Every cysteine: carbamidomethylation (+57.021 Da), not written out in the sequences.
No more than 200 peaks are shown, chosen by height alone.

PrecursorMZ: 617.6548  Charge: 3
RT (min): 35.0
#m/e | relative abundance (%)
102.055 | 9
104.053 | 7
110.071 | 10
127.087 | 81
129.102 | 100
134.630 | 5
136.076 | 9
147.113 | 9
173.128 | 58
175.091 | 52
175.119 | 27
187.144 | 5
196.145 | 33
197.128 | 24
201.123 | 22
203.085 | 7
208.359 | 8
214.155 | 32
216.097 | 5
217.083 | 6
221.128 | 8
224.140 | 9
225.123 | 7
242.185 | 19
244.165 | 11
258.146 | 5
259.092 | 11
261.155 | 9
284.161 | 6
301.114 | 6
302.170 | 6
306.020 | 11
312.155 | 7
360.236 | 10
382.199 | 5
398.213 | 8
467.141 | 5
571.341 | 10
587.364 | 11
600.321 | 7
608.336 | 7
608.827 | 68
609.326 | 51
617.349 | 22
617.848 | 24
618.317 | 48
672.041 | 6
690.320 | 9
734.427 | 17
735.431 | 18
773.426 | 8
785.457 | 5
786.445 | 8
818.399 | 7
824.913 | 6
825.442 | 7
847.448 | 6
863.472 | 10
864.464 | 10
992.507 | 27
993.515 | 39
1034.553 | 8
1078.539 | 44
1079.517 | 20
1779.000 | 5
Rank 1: AMDTLKIPYKYEHNK [near certain]
Modifications: none; Precursor error: +1.6 ppm; Matched intensity: 25%; Bonds covered: 7 of 14; Protein match: Guanine nucleotide-binding protein G(q) subunit alpha (GNAQ, P50148); Location: 93-107; Species: Homo sapiens; Neutral mass: 1849.943 Da
Peaks accounted for: immonium E = 102.055, immonium M = 104.053, immonium H = 110.071, y1-H2O = 129.102, immonium Y = 136.076, y1 = 147.113, a2 = 175.091, b2 = 203.085, y2 = 261.155, y3 = 398.213, y5 = 690.320, b7 = 773.426, y6 = 818.399, y8 = 1078.539
Probable co-eluting peptide: QIEEFNIGKR, 2+, precursor 617.33. Ions: y1 = 175.119, y3 = 360.236, y5 = 587.364, y6 = 734.427, y7 = 863.472

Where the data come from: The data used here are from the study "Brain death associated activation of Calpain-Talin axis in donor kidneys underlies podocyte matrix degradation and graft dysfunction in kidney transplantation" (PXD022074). Sample: Homo sapiens. Sample conditions: run type: fraction series; material: kidney cortex biopsy, pooled; fraction: gel slice 15. The peptides result from digestion with trypsin. Measured on Q Exactive HF.